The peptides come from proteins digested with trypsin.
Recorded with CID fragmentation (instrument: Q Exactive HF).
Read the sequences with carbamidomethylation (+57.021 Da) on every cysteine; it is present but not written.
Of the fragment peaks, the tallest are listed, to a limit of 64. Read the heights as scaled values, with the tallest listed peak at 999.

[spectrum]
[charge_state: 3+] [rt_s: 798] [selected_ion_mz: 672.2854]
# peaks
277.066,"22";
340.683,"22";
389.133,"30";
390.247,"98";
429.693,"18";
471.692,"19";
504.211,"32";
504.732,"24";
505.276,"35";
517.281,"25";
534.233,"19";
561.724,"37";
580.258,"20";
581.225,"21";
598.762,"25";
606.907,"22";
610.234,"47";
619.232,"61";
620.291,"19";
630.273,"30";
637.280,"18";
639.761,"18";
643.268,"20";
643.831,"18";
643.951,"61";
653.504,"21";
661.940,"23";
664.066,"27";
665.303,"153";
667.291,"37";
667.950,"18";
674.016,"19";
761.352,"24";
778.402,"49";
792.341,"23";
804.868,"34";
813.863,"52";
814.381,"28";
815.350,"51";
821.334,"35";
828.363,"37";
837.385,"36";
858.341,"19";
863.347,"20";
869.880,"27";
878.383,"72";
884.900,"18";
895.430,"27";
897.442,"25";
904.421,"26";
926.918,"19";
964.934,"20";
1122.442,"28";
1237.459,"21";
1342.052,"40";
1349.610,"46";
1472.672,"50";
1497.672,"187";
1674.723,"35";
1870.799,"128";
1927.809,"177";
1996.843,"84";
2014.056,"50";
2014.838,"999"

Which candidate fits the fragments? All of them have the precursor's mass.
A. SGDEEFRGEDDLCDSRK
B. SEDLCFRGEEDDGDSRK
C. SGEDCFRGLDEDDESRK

SGDEEFRGEDDLCDSRK, labeled A. Match counts for b and y ions: 17 for A, 4 for B and 6 for C.

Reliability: 0.99
Matched peaks:
2014.838: p
1497.672: y12
1927.809: y16
665.303: y5
1870.799: y15
390.247: y3
878.383: y14(2+)
619.232: b11(2+)
813.863: y13(2+)
778.402: y6
610.234: b11-H2O(2+)
561.724: b10(2+)
667.291: y11-NH3(2+)
505.276: y4
821.334: b7
804.868: y13-H2O(2+)
504.211: b9(2+)
389.133: b4
1122.442: b10
869.880: y14-NH3(2+)
761.352: y6-NH3
504.732: y8(2+)
1237.459: b11